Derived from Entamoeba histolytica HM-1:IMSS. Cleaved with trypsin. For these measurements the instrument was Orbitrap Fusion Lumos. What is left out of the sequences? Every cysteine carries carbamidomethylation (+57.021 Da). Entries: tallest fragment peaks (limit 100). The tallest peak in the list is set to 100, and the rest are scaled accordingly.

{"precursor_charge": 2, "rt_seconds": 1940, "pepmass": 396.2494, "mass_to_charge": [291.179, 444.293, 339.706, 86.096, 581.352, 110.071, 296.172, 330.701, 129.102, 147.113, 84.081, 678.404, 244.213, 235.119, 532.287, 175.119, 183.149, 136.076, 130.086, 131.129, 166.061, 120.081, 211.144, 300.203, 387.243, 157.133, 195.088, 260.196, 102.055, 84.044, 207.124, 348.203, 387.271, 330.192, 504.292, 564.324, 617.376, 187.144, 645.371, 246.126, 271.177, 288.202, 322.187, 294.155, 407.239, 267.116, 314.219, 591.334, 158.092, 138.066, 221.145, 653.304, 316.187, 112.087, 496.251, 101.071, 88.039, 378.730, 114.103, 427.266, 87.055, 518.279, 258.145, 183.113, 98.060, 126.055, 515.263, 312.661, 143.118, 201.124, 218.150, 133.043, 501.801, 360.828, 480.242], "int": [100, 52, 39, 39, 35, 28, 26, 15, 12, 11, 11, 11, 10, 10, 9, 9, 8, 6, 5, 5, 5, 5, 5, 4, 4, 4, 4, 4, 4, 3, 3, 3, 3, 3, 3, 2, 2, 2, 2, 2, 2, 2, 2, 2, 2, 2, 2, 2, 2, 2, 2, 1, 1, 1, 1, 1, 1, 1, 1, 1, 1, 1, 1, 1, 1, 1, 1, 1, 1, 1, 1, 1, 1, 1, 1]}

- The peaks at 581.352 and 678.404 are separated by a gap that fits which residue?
  Here the gap is 97.052, a match for proline (P) with its residue mass of 97.053.

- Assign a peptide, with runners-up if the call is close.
  - LPHGVLR, probability 0.99

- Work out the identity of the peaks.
  175.119 is y1 +R | 288.202 is y2 +L | 387.271 is y3 +V | 444.293 is y4 +G | 581.352 is y5 +H | 291.179 is y5²⁺ | 678.404 is y6 +P | 339.706 is y6²⁺ | 211.144 is b2 +LP | 348.203 is b3 +H | 504.292 is b5 +GV | 617.376 is b6 +L | 158.092 is y1-NH3 | 271.177 is y2-NH3 | 427.266 is y4-NH3 | 564.324 is y5-NH3 | 330.192 is b3-H2O | 183.149 is a2 | 387.243 is precursor-H2O²⁺ | 195.088 is int(HG) | 207.124 is int(PH-CO) | 235.119 is int(PH) | 294.155 is int(HGV) | 407.239 is int(HGVL) | 86.096 is imm L/I | 110.071 is imm H | 112.087 is imm R-NH3

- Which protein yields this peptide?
  Aminoacyl-histidine dipeptidase, putative (EHI_042170, C4M4H1), residues 358 to 364.

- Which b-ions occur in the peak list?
  b2, b3, b5 and b6.

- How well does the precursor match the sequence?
  Theoretical m/z = 396.2480, thus error = +3.6 ppm.

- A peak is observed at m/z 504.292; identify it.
  Identity of m/z 504.292: b5 - the first 5 residues (LPHGV), charge 1+.